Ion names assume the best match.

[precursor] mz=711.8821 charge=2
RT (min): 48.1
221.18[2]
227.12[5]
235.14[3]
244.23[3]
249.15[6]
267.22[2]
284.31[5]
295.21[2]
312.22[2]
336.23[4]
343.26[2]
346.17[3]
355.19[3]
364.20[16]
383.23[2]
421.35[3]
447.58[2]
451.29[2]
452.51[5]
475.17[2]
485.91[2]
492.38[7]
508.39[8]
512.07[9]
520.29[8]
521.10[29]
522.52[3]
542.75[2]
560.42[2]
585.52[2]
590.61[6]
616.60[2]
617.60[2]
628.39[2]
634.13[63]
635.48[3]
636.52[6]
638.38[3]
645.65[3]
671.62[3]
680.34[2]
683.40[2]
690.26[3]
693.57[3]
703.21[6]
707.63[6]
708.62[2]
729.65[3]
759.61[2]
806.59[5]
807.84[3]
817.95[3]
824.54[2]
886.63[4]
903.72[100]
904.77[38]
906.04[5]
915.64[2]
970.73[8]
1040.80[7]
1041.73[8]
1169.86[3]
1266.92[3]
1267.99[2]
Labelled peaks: 295.21 = y2-NH3 | 312.22 = y2 | 383.23 = b4 | 452.51 = y8++ | 492.38 = a5 | 508.39 = y4 | 512.07 = y9-H2O++ | 520.29 = b5 | 521.10 = y9++ | 634.13 = y11++ | 636.52 = y5 | 703.21 = parent-H2O++ | 707.63 = y6 | 708.62 = y6 isotope | 806.59 = y7 | 886.63 = y8-NH3 | 903.72 = y8 | 904.77 = y8 isotope | 915.64 = b9 | 1040.80 = y9 | 1169.86 = y10 | 1266.92 = y11 | 1267.99 = y11 isotope
Matches: {"GVPEHPVAQPVHR": 0.99}
Chemical formula: C63H99N21O17; Precursor error: -2.2 ppm; Cleavage: one end was not made by the enzyme; Stretches of unproven order: G1-V2, P10-V11, H12-R13

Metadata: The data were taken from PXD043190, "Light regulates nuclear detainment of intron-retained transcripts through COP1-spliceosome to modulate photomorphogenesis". The specimen is from Arabidopsis thaliana. Conditions of this sample: genotype: DCS4 overexpression (Flag tag); treatment: immunoprecipitation bait DCS4 (Flag tag). Proteins were proteolysed with trypsin. Instrument used: Orbitrap Fusion. Fragmentation used: HCD. Fragment m/z values are accurate only to about 0.5.